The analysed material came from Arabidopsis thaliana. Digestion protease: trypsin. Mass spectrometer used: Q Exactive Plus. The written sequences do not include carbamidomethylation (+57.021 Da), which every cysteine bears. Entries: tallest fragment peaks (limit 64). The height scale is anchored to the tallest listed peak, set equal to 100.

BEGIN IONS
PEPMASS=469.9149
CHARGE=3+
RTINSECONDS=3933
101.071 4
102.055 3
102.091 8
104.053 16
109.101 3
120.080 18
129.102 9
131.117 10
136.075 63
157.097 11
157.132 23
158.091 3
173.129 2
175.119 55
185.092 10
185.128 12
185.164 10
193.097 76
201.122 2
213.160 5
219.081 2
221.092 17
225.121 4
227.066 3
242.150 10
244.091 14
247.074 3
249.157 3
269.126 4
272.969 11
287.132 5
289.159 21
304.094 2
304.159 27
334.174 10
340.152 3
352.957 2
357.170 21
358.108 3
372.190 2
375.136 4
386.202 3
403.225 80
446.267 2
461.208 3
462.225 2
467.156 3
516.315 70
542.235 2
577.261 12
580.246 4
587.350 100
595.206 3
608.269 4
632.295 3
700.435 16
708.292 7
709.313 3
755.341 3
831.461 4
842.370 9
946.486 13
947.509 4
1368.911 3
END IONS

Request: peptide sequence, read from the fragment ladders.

The precursor sits at m/z 469.9149 with charge 3+, so the neutral mass is 1406.723 Da.

y ladder from the C-terminus, baseline water + proton = 19.018:
y1 175.119: +156.101 = R
y2 304.159: +129.040 = E
y3 403.225: +99.066 = V
y4 516.315: +113.090 = L/I
y5 587.350: +71.035 = A
y6 700.435: +113.085 = L/I
y7 831.461: +131.026 = M
y8 946.486: +115.025 = D
Between the last y ion and the whole peptide (MH+): 461.24 = a gap of unknown composition

The b series is read from the N-terminus and starts from a proton (1.007):
b2 221.092: +220.085 = tentatively G + Y, order unknown
b3 334.174: +113.082 = L/I
b5 577.261: +243.087 = tentatively D + Q, or E + N, or G + W, order unknown
b6 708.292: +131.031 = M

Across the two ladders, b 334.174 to the complement of y 946.486: 128.08 = Q

Reading, N- to C-terminus: [220.085 Da]LQDMLALVER (unresolved stretches are given as masses). Each L may be isoleucine.

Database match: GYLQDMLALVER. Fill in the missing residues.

220.085 Da is GY, whose residues add up to 220.085.
Calculated mass 1406.723 Da; observed 1406.723 Da.

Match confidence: 99%
Annotated peaks: 101.071: Q immonium; 102.055: E immonium; 104.053: M immonium; 136.075: Y immonium; 157.132: int. LA-28; 158.091: y1-17; 175.119: y1; 185.128: int. LA; 185.164: int. LV-28; 193.097: a2; 213.160: int. LV; 219.081: int. DM-28; 221.092: b2; 242.150: int. LQ; 244.091: int. QD; 247.074: int. DM; 287.132: y2-17; 304.159: y2; 334.174: b3; 386.202: y3-17; 403.225: y3; 516.315: y4; 577.261: b5; 587.350: y5; 700.435: y6; 708.292: b6; 831.461: y7; 946.486: y8